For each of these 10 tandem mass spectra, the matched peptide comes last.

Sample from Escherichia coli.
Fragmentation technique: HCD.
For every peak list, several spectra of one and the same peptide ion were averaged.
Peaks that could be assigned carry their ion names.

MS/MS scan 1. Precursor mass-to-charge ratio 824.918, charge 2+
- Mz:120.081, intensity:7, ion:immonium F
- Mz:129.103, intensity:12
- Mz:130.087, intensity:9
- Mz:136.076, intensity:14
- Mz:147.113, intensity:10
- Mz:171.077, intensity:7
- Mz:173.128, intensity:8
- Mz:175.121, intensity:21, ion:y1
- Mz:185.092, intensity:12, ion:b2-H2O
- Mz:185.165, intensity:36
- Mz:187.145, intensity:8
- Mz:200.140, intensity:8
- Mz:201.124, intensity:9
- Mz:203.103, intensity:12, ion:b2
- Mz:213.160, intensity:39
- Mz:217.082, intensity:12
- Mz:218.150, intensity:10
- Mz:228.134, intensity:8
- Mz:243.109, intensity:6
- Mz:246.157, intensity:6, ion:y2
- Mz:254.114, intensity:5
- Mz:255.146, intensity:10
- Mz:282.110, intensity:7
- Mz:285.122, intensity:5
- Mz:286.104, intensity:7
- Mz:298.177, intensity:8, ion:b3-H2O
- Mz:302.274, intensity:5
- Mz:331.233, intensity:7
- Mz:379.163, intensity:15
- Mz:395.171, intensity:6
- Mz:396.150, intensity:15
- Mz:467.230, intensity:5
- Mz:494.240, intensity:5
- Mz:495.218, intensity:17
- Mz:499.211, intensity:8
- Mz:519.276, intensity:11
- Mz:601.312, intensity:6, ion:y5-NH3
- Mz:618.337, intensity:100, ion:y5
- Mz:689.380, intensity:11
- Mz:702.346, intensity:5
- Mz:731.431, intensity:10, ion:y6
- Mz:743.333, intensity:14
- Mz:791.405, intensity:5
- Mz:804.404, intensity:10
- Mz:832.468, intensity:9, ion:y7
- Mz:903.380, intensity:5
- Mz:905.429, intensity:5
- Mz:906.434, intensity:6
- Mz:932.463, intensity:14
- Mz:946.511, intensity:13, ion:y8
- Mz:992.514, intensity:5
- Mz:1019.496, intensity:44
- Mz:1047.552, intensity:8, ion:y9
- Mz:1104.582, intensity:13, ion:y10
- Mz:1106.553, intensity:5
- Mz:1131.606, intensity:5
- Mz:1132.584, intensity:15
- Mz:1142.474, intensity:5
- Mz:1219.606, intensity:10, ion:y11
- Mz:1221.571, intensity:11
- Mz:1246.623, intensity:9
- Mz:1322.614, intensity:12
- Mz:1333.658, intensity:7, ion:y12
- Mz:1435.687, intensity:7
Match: TTLNN(deam)GTNTIPFQAR (confidence 98%)
Mods: deamidation on N5
Chemical formula: C70H113N21O25
Monoisotopic mass: 1647.8216 Da
Order taken from the database: P11-Q13

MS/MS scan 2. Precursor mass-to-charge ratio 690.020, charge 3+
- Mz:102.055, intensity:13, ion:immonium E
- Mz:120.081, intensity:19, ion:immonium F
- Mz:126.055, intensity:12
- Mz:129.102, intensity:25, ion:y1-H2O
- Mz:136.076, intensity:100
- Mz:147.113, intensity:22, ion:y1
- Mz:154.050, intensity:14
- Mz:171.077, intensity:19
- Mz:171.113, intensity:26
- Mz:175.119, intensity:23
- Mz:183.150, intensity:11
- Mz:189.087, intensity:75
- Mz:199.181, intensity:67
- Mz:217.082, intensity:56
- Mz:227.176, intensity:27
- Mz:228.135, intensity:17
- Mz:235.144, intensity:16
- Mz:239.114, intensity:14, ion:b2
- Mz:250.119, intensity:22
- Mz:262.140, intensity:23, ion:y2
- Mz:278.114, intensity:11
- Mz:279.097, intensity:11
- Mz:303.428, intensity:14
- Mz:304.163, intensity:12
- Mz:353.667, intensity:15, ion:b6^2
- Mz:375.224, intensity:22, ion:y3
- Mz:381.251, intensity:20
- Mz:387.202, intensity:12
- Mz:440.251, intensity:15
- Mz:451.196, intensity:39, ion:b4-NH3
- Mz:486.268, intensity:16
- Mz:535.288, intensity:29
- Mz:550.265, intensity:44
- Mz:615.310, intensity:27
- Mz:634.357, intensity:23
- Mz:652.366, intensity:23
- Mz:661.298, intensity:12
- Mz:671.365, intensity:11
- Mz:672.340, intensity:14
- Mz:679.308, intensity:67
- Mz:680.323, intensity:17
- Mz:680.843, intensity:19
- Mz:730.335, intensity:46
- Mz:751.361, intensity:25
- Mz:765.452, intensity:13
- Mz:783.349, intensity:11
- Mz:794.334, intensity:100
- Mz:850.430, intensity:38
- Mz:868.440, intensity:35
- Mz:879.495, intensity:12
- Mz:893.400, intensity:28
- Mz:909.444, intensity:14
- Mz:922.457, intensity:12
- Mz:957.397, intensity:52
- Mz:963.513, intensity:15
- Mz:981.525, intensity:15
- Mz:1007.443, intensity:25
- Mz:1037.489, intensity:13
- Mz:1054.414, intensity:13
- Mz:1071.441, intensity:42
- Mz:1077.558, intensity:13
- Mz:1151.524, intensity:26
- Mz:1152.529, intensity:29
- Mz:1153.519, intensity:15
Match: THQTHTIAESNNFIVLDK (confidence 90%)
Mods: none
Chemical formula: C90H142N26O30
Monoisotopic mass: 2067.0385 Da
Order taken from the database: T1-H2, Q3-T6, I7-V15

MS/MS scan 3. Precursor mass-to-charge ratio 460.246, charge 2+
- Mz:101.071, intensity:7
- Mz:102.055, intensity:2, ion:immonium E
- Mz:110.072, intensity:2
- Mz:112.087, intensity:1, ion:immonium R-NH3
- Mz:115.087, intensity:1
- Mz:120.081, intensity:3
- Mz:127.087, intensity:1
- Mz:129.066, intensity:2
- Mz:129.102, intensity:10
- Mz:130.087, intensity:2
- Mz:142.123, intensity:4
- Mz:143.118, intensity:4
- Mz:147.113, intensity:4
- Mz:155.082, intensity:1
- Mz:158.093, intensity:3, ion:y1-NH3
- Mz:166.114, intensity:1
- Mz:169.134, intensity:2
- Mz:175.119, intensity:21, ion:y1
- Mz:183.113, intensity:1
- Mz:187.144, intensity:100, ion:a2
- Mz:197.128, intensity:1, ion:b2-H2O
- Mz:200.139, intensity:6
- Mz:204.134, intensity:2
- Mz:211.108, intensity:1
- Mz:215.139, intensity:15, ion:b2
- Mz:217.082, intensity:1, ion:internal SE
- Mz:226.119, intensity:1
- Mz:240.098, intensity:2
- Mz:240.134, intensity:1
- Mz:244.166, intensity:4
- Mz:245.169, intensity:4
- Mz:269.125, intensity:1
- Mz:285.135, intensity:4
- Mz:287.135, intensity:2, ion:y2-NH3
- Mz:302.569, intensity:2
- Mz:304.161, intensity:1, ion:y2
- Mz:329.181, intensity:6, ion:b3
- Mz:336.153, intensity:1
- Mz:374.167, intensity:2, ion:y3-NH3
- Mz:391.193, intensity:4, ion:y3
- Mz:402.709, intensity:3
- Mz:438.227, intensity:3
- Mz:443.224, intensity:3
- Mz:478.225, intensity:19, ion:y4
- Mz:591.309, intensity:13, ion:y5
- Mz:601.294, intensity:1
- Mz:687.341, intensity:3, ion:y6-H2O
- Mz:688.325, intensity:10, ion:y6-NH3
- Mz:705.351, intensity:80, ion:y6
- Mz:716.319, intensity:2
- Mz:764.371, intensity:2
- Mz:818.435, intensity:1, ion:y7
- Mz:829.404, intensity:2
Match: TINLSSER (confidence 99%)
Mods: none
Chemical formula: C37H66N12O15
Monoisotopic mass: 918.4771 Da
Order taken from the database: none

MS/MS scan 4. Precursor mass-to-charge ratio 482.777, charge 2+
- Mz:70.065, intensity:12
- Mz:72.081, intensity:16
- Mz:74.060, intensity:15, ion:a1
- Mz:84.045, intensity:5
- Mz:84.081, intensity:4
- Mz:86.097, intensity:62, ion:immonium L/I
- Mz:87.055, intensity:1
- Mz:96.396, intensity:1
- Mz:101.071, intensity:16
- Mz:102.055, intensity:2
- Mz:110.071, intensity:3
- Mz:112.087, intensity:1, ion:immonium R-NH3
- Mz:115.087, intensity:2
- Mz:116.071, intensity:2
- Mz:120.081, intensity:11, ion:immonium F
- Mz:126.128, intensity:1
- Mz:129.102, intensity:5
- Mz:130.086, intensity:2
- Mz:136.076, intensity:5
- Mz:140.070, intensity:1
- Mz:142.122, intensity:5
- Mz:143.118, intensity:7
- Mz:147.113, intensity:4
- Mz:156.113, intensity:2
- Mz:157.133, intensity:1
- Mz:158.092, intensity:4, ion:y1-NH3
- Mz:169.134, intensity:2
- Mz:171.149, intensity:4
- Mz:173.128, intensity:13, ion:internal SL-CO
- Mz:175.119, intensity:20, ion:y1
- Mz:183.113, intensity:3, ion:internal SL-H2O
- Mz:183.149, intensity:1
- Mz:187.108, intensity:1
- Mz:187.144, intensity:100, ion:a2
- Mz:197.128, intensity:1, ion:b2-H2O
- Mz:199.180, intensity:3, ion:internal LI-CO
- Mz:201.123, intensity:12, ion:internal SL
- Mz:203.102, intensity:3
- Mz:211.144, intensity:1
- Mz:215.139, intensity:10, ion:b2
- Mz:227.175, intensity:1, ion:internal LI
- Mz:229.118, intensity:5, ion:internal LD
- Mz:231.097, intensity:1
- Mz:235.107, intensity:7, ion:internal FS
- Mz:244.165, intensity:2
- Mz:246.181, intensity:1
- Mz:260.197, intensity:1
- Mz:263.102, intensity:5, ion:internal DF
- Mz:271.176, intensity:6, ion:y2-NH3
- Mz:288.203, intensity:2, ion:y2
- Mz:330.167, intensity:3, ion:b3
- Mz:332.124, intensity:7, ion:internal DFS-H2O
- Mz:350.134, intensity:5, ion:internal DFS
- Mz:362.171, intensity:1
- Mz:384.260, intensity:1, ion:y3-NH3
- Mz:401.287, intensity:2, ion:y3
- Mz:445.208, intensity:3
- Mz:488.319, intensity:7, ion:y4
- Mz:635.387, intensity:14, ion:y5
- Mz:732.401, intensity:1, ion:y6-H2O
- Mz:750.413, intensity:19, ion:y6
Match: TLDFSLIR (confidence 99%)
Mods: none
Chemical formula: C44H73N11O13
Monoisotopic mass: 963.5389 Da
Order taken from the database: T1-L2

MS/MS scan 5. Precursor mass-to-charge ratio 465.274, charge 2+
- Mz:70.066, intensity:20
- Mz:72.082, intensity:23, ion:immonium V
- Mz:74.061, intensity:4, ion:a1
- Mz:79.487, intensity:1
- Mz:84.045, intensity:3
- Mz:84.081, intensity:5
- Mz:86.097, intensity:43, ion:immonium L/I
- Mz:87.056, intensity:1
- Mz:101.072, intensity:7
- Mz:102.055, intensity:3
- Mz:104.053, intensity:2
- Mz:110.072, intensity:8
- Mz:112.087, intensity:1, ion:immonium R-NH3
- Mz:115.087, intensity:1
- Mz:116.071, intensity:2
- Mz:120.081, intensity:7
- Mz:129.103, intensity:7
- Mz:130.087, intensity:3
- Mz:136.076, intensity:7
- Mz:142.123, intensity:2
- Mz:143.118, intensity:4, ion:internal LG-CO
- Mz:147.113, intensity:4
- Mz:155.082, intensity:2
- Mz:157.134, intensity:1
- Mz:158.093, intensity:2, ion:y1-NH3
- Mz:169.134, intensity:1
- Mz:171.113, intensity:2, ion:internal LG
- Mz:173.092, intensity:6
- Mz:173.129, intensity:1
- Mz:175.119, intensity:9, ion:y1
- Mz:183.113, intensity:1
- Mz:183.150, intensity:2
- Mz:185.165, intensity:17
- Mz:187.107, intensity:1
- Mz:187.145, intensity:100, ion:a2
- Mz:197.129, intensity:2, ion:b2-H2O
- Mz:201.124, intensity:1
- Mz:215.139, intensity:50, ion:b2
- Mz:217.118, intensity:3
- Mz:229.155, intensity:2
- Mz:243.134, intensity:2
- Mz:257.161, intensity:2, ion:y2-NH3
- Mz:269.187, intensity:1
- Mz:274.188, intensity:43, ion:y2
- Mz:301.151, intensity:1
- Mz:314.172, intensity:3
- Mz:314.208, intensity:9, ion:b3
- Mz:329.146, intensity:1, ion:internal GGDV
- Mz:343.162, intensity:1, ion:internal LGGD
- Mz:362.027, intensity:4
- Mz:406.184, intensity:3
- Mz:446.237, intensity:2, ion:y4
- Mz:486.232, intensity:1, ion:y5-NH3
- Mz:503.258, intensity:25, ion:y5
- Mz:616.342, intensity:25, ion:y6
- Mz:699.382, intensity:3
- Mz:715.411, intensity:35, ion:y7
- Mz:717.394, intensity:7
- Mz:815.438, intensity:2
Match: TIVLGGDVR (confidence 99%)
Mods: none
Chemical formula: C40H72N12O13
Monoisotopic mass: 928.5342 Da
Order taken from the database: T1-I2, G6-D7

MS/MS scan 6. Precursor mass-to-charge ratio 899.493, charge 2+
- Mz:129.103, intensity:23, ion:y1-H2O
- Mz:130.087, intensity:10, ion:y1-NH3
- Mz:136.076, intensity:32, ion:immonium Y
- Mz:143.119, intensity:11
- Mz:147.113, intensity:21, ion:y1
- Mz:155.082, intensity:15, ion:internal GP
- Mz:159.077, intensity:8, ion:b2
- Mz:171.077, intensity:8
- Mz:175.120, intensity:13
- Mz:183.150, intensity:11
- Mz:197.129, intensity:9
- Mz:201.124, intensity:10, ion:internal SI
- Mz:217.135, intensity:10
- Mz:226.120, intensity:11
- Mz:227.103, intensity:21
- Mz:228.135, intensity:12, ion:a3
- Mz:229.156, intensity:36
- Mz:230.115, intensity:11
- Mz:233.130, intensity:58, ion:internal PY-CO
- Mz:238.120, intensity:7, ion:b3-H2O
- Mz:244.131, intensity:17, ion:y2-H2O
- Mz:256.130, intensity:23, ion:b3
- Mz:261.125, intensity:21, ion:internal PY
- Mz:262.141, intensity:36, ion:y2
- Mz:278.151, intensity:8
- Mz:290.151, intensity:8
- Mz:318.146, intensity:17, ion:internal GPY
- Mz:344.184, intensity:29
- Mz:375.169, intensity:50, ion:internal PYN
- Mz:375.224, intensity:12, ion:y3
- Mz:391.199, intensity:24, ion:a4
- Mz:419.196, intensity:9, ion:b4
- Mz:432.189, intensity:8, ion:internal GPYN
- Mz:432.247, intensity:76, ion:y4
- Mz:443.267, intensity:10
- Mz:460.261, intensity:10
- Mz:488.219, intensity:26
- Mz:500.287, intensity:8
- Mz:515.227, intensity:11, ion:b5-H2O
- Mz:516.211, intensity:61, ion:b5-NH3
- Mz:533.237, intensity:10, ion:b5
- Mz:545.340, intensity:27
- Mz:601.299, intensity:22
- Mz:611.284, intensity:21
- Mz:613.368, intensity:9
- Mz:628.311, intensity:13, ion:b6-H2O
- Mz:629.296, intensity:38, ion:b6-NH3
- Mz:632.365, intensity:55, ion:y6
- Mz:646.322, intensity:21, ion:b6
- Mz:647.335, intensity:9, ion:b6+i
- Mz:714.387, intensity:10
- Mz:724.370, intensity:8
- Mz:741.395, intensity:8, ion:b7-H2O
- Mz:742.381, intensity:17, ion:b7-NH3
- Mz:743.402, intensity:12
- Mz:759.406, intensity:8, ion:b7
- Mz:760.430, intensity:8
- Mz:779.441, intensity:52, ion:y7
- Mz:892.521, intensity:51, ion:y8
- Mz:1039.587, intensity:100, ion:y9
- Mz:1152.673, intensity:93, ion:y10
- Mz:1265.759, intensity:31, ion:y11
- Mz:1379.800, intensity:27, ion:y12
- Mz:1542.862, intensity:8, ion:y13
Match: TGPYNLLFLFSIGIDK (confidence 99%)
Mods: none
Chemical formula: C87H132N18O23
Monoisotopic mass: 1796.9713 Da
Order taken from the database: T1-G2, S11-I12

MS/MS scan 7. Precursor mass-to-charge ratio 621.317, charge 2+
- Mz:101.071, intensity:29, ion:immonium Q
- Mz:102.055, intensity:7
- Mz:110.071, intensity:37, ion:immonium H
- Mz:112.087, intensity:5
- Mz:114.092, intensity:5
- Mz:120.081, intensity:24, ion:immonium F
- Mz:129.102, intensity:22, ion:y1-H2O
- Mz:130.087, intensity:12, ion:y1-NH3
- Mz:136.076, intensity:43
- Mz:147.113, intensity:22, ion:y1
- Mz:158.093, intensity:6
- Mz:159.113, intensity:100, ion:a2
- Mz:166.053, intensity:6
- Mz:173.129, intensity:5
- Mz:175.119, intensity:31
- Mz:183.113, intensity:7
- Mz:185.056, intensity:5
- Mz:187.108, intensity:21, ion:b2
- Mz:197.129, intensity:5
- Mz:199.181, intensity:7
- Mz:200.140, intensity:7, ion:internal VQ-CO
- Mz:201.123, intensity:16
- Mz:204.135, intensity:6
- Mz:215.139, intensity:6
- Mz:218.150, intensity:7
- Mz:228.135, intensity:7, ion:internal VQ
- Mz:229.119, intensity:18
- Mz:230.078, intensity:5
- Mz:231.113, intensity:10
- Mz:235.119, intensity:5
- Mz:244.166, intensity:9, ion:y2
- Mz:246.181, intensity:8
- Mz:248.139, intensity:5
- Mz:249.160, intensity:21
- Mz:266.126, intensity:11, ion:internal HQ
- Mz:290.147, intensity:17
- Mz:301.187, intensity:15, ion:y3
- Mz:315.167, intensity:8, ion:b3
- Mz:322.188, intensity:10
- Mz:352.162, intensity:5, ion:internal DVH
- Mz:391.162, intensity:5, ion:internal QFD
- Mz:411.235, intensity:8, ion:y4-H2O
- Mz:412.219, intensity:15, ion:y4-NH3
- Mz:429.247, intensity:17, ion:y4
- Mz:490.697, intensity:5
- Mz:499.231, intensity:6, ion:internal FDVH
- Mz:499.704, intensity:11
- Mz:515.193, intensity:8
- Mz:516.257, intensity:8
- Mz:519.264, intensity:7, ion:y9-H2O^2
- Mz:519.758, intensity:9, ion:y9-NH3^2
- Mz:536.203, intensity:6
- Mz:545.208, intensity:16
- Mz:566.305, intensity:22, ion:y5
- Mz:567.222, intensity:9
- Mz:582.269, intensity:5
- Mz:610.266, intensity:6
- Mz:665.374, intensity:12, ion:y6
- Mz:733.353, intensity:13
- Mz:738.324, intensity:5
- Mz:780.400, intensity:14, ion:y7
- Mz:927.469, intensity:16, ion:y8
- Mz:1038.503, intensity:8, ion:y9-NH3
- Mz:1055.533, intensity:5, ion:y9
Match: SVQFDVHQGPK (confidence 99%)
Mods: none
Chemical formula: C55H84N16O17
Monoisotopic mass: 1240.6200 Da
Order taken from the database: S1-V2

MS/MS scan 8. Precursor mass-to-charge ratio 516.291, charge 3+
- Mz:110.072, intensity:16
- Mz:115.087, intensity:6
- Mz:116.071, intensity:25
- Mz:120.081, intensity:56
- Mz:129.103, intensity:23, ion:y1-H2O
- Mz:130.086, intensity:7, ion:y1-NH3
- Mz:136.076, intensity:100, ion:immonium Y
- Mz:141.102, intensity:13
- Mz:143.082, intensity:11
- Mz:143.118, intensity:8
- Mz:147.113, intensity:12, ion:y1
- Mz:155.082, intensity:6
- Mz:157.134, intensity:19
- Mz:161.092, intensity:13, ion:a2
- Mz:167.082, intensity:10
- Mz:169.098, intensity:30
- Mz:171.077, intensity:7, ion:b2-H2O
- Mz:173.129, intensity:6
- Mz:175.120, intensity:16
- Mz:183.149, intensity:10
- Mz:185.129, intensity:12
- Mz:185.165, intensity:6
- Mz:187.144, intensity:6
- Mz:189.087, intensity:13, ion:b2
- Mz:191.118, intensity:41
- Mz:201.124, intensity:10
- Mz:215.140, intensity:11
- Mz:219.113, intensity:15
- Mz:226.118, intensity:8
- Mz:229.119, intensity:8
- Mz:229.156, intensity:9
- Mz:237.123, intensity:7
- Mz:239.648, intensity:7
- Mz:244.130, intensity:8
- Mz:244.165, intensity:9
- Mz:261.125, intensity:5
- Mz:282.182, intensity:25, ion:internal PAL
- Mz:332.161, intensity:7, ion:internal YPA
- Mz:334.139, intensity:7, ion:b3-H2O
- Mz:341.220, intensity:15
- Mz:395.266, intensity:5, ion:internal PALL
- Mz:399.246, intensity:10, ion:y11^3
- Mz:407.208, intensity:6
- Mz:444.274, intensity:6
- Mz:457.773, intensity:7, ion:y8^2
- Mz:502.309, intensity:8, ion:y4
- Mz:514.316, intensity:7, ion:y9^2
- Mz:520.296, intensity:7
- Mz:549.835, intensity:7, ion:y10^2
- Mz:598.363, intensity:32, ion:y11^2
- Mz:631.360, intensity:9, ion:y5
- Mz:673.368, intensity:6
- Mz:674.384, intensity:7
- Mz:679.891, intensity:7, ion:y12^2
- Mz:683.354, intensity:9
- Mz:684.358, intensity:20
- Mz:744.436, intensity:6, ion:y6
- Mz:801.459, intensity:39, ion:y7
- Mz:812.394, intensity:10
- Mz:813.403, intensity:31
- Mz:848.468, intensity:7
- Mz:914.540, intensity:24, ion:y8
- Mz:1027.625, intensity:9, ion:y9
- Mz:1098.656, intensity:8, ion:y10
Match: STYPALLGLEQARK (confidence 99%)
Mods: none
Chemical formula: C69H115N19O21
Monoisotopic mass: 1545.8515 Da
Order taken from the database: S1-T2, Q11-R13

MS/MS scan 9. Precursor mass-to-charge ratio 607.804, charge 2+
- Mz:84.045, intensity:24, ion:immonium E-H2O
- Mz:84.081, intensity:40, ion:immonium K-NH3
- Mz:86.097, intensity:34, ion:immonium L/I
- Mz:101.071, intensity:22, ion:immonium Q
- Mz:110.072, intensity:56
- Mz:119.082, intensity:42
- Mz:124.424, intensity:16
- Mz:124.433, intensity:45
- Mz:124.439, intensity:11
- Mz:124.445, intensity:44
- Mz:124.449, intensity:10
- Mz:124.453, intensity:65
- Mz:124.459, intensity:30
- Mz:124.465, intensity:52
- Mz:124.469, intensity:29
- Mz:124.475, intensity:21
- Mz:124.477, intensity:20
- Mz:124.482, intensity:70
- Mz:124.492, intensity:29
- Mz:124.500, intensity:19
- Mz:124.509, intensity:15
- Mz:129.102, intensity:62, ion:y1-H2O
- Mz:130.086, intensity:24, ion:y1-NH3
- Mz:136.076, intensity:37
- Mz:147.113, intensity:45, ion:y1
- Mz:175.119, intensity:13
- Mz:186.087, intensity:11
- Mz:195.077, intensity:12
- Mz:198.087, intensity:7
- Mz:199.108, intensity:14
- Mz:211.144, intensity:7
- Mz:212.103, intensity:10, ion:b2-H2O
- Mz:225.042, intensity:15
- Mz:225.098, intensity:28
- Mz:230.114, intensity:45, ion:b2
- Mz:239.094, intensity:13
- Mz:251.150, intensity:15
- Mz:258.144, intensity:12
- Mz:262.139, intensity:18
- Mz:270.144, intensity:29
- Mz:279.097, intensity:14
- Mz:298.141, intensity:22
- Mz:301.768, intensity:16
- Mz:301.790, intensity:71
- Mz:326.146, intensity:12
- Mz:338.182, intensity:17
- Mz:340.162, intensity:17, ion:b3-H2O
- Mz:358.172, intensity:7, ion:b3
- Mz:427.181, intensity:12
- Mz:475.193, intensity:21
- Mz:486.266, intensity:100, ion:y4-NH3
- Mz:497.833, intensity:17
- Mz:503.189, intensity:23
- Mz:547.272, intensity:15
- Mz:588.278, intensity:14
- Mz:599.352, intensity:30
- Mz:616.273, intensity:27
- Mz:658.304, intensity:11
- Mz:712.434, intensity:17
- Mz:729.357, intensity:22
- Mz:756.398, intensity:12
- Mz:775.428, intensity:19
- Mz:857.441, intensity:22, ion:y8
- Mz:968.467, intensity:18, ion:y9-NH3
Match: TQQGPAEELNK (confidence 90%)
Mods: none
Chemical formula: C50H83N15O20
Monoisotopic mass: 1213.5939 Da
Order taken from the database: T1-Q2, G4-N10

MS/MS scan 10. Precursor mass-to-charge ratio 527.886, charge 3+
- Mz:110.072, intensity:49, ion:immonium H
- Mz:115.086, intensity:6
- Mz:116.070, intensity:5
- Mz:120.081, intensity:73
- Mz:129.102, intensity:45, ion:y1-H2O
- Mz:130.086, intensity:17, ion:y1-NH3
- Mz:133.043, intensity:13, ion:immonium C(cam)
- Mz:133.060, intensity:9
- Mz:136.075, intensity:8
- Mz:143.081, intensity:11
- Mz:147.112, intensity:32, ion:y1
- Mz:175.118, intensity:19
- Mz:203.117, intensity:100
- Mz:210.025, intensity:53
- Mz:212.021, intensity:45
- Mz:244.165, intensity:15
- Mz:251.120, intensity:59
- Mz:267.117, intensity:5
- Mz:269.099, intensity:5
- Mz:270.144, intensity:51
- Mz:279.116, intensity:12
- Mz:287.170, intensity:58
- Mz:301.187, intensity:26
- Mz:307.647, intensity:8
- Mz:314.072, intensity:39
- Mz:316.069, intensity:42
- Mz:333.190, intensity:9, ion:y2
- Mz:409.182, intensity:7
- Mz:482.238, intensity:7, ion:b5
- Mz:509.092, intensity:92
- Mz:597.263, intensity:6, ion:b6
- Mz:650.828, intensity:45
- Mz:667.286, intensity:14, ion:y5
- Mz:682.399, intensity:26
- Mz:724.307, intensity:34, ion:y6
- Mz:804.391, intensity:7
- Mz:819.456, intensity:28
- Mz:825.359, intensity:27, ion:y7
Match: STHGVN(deam)C(cam)TGSC(cam)SWK (confidence 99%)
Mods: deamidation on N6, carbamidomethylation on C7 and carbamidomethylation on C11
Chemical formula: C63H96N20O24S2
Monoisotopic mass: 1580.6348 Da
Order taken from the database: S1-V5, S10-S12